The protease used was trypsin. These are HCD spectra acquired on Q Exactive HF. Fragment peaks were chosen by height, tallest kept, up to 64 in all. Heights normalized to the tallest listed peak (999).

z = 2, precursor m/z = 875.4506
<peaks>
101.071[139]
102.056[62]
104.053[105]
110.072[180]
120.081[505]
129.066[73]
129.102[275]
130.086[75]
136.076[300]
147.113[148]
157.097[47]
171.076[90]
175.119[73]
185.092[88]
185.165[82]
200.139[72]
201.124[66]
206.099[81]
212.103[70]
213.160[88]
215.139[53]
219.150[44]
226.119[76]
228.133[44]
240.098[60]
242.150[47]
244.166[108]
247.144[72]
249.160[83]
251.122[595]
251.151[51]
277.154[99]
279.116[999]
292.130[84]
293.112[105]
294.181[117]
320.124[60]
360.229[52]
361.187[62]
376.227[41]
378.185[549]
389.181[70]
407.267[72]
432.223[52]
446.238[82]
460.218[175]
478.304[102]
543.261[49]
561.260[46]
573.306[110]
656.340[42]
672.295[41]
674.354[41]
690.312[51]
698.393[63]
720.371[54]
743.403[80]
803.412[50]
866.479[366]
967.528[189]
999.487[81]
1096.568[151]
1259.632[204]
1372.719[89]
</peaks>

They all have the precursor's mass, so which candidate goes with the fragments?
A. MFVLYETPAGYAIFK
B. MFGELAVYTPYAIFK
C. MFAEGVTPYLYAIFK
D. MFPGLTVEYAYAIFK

A; MFVLYETPAGYAIFK. Looking at matched b and y ions, we get 12 for A, 5 for B, 5 for C and 5 for D.

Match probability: 99%
Assigned peaks: 147.113 y1 | 294.181 y2 | 407.267 y3 | 478.304 y4 | 698.393 y6 | 866.479 y8 | 967.528 y9 | 1096.568 y10 | 1259.632 y11 | 1372.719 y12 | 279.116 b2 | 378.185 b3 | 129.102 y1-H2O | 130.086 y1-NH3 | 277.154 y2-NH3 | 251.122 a2 | 101.071 int AG-CO | 129.066 int AG | 185.165 int VL-CO | 213.160 int VL | 219.150 int FV-CO | 226.119 int PAG | 247.144 int FV | 292.130 int AGY | 293.112 int YE | 360.229 int FVL | 389.181 int PAGY | 460.218 int PAGYA | 573.306 int PAGYAI | 102.056 immonium E | 104.053 immonium M | 120.081 immonium F | 136.076 immonium Y